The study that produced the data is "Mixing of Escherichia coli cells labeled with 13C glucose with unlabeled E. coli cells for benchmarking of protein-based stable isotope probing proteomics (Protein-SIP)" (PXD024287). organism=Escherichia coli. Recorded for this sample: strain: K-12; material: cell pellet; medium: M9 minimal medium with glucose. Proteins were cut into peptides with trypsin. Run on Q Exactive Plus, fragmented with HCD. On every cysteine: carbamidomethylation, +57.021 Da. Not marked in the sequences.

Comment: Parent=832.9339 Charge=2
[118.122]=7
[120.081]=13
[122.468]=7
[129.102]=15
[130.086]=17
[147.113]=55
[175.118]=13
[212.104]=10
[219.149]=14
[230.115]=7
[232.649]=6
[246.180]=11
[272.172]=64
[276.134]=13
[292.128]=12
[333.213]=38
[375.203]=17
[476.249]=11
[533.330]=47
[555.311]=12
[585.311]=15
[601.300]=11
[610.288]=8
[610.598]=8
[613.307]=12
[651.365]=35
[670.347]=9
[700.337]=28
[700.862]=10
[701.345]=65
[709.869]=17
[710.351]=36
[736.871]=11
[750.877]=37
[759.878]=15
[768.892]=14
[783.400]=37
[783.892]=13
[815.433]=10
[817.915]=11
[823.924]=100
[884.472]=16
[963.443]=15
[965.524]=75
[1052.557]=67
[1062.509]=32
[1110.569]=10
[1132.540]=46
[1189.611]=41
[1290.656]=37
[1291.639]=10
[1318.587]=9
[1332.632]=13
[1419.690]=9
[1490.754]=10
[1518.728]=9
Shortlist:
1) VFQTHSPVVDSISVK + a sodium ion in place of a proton (+21.982 Da) (site open) (high)
Protein's organism: Escherichia coli
Ions assigned:
imm(F): 120.081
y1-H2O: 129.102
y1-NH3: 130.086
y1: 147.113
internal QT-H2O: 212.104
a2: 219.149
internal QT: 230.115
y2: 246.180
internal FQ: 276.134
y3: 333.213
b3: 375.203
b4: 476.249
y5: 533.330
a5: 585.311
b11++: 610.288
b5: 613.307
y6: 670.347
b6: 700.337
y13-H2O++: 700.862
b13-H2O++: 701.345
y13++: 709.869
b13++: 710.351
b14-H2O++: 750.877
b14++: 759.878
y14++: 783.400
precursor-H2O++: 823.924
y9: 965.524
y10: 1052.557
b10: 1132.540
y11: 1189.611
y12: 1290.656
b12: 1332.632
b13: 1419.690